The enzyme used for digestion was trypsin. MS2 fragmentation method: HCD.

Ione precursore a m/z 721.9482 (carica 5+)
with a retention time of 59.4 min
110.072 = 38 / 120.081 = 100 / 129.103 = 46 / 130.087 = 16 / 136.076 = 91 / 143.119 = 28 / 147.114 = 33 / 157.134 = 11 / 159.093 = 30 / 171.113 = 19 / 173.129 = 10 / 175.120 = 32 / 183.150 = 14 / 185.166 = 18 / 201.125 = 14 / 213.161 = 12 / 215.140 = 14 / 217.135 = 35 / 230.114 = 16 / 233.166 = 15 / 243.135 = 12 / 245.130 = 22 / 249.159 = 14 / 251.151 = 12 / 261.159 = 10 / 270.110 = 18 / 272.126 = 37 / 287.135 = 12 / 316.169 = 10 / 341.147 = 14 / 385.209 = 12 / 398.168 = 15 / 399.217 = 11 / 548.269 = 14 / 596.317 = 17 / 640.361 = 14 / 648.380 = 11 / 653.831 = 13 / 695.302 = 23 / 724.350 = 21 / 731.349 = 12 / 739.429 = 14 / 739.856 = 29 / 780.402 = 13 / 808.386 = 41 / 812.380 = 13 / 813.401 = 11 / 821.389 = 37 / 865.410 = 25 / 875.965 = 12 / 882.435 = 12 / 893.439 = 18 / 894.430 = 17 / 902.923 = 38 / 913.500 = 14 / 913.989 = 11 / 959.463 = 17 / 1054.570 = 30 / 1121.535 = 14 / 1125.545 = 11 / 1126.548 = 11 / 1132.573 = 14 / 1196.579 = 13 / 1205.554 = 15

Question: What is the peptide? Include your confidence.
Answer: IHEEEGIGPDQLVGDVLYYGDN[+0.9840]HSEVVQLHSR
Confidence: firm, 98%

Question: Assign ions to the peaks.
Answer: imm H 110.072 | imm Y 136.076 | y1 175.120 | y2-NH3 245.130 | b2 251.151 | internal GPD 270.110 | internal VGD 272.126 | internal PDQ 341.147 | internal LVGD 385.209 | internal GPDQ 398.168 | y3 399.217 | y10 2+ 596.317 | y5 640.361 | y11 2+ 653.831 | b6 695.302 | y13-NH3 2+ 731.349 | y6 739.429 | y13 2+ 739.856 | b7 808.386 | y14-H2O 2+ 812.380 | y14 2+ 821.389 | b8 865.410 | y15 2+ 902.923 | y16 2+ 959.463 | y9 1054.570 | b11 1205.554

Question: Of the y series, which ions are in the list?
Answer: y1, y3, y5, y6, y9, y10, y11, y13, y14, y15 and y16.

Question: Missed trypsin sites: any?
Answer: No, none.